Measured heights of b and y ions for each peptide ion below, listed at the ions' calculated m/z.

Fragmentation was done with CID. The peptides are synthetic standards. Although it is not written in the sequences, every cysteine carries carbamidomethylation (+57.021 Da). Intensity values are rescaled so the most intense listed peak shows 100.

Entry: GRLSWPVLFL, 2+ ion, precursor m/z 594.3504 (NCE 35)
214.130,1 = b2 / 279.170,19 = y2 / 300.666,1 = b5^2 / 327.214,1 = b3 / 349.193,1 = b6^2 / 392.254,7 = y3 / 398.727,1 = b7^2 / 414.246,1 = b4 / 455.269,7 = b8^2 / 491.323,1 = y4 /
528.803,100 = b9^2 / 565.840,3 = y9^2 / 588.376,7 = y5 / 600.325,5 = b5 / 697.378,1 = b6 / 774.455,2 = y6 / 796.446,14 = b7 / 861.487,1 = y7 / 909.531,33 = b8 / 974.571,1 = y8 /
1056.599,3 = b9 / 1130.672,1 = y9

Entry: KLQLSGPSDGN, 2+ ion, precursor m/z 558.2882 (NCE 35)
190.082,8 = y2 / 242.186,12 = b2 / 305.109,8 = y3 / 314.195,1 = b6^2 / 362.721,1 = b7^2 / 370.245,40 = b3 / 392.141,3 = y4 / 406.237,1 = b8^2 / 463.751,2 = b9^2 / 483.329,100 = b4 /
489.194,35 = y5 / 492.261,9 = b10^2 / 546.215,80 = y6 / 570.361,67 = b5 / 627.382,34 = b6 / 633.247,88 = y7 / 724.435,5 = b7 / 746.332,64 = y8 / 811.467,28 = b8 / 874.390,14 = y9 /
926.494,34 = b9 / 983.516,36 = b10 / 987.474,1 = y10

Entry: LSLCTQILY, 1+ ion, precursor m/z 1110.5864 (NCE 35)
408.249,1 = y3 / 474.238,1 = b4 / 575.286,2 = b5 / 637.356,2 = y5 / 703.344,14 = b6 / 797.386,5 = y6 / 816.428,42 = b7 / 910.470,3 = y7 / 929.512,100 = b8 / 997.502,3 = y8

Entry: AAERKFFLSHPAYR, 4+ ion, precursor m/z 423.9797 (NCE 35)
143.081,3 = b2 / 175.119,2 = y1 / 186.112,1 = b5^3 / 215.115,1 = y5^3 / 235.134,1 = b6^3 / 244.126,1 = y6^3 / 253.640,100 = y4^2 / 272.124,1 = b3 / 278.664,2 = b5^2 / 281.821,1 = y7^3 /
322.169,8 = y5^2 / 330.843,1 = y8^3 / 338.182,20 = y2 / 350.863,1 = b9^3 / 352.198,13 = b6^2 / 365.685,5 = y6^2 / 379.866,7 = y9^3 / 396.549,16 = b10^3 / 409.219,24 = y3 / 428.225,1 = b4 /
428.900,1 = b11^3 / 452.579,2 = b12^3 / 474.598,35 = y11^3 / 482.274,1 = b8^2 / 495.761,24 = y8^2 / 506.272,38 = y4 / 517.612,52 = y12^3 / 525.790,6 = b9^2 / 541.291,34 = y13^3 / 556.320,12 = b5 /
569.296,8 = y9^2 / 594.320,75 = b10^2 / 633.343,1 = y10^2 / 643.331,2 = y5 / 678.365,1 = b12^2 / 703.389,1 = b6 / 711.394,1 = y11^2 / 730.363,3 = y6 / 843.447,1 = y7 / 850.457,1 = b7 /
963.541,1 = b8 / 1050.573,1 = b9

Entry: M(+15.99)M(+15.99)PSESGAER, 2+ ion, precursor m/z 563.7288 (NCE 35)
175.119,1 = y1 / 260.130,1 = y5^2 / 295.078,27 = b2 / 304.162,1 = y2 / 368.167,1 = y7^2 / 375.199,1 = y3 / 392.131,1 = b3 / 416.693,7 = y8^2 / 432.220,4 = y4 / 479.163,1 = b4 /
490.211,3 = y9^2 / 519.252,10 = y5 / 608.205,3 = b5 / 648.295,5 = y6 / 695.237,3 = b6 / 735.327,3 = y7 / 752.259,2 = b7 / 823.296,1 = b8 / 832.380,100 = y8 / 952.339,1 = b9 /
979.415,1 = y9

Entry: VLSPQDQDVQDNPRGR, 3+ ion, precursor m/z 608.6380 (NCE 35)
175.119,1 = y1 / 213.160,6 = b2 / 243.151,1 = y4^2 / 300.172,7 = y5^2 / 300.192,7 = b3 / 388.242,1 = y3 / 397.245,1 = b4 / 421.715,1 = y7^2 / 471.249,3 = y8^2 / 485.294,1 = y4 /
525.303,1 = b5 / 528.763,1 = y9^2 / 592.792,2 = y10^2 / 599.337,8 = y5 / 640.330,1 = b6 / 650.305,4 = y11^2 / 714.335,3 = y12^2 / 714.364,3 = y6 / 762.861,53 = y13^2 / 768.389,1 = b7 /
806.377,100 = y14^2 / 825.398,1 = b15^2 / 842.423,1 = y7 / 862.919,4 = y15^2 / 883.416,1 = b8 / 941.491,1 = y8 / 982.484,1 = b9 / 1056.518,1 = y9 / 1110.543,1 = b10 / 1184.577,1 = y10 /
1225.570,1 = b11 / 1427.662,1 = y12

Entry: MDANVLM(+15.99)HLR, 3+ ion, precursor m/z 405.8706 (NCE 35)
175.119,7 = y1 / 213.135,11 = y3^2 / 247.075,15 = b2 / 286.652,4 = y4^2 / 288.203,7 = y2 / 318.112,3 = b3 / 343.194,8 = y5^2 / 392.729,5 = y6^2 / 425.262,5 = y3 / 432.155,2 = b4 /
449.750,7 = y7^2 / 485.269,83 = y8^2 / 521.246,1 = b9^2 / 531.223,4 = b5 / 542.782,100 = y9^2 / 572.297,5 = y4 / 644.307,1 = b6 / 685.381,3 = y5 / 784.450,1 = y6 / 898.493,1 = y7 /
928.402,1 = b8

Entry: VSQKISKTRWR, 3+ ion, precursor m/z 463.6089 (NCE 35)
175.119,28 = y1 / 181.103,17 = y2^2 / 222.134,1 = b4^2 / 259.153,1 = y3^2 / 278.676,1 = b5^2 / 309.677,6 = y4^2 / 315.166,2 = b3 / 361.198,4 = y2 / 373.725,14 = y5^2 / 386.240,14 = b7^2 /
417.241,100 = y6^2 / 436.764,21 = b8^2 / 473.783,32 = y7^2 / 537.830,23 = y8^2 / 556.345,27 = b5 / 601.859,43 = y9^2 / 607.854,12 = b10^2 / 618.347,16 = y4 / 643.377,1 = b6 / 645.375,25 = y10^2 /
746.442,2 = y5 / 771.472,8 = b7 / 833.474,1 = y6 / 872.520,1 = b8 / 1214.700,1 = b10

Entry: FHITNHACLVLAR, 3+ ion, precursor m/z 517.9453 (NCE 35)
175.119,2 = y1 / 180.124,1 = y3^2 / 246.156,2 = y2 / 250.137,1 = b4^2 / 285.135,27 = b2 / 286.200,4 = y5^2 / 307.158,1 = b5^2 / 359.240,4 = y3 / 366.215,1 = y6^2 / 375.688,9 = b6^2 /
398.219,9 = b3 / 401.734,2 = y7^2 / 411.206,8 = b7^2 / 458.309,6 = y4 / 470.263,6 = y8^2 / 491.222,6 = b8^2 / 499.266,11 = b4 / 527.285,3 = y9^2 / 547.764,4 = b9^2 / 571.393,9 = y5 /
577.809,13 = y10^2 / 597.298,11 = b10^2 / 613.309,2 = b5 / 634.351,100 = y11^2 / 653.840,2 = b11^2 / 689.358,1 = b12^2 / 702.880,3 = y12^2 / 731.423,12 = y6 / 750.368,3 = b6 / 802.460,5 = y7 /
821.405,1 = b7 / 939.519,1 = y8 / 981.436,1 = b8 / 1193.588,1 = b10 / 1267.694,1 = y11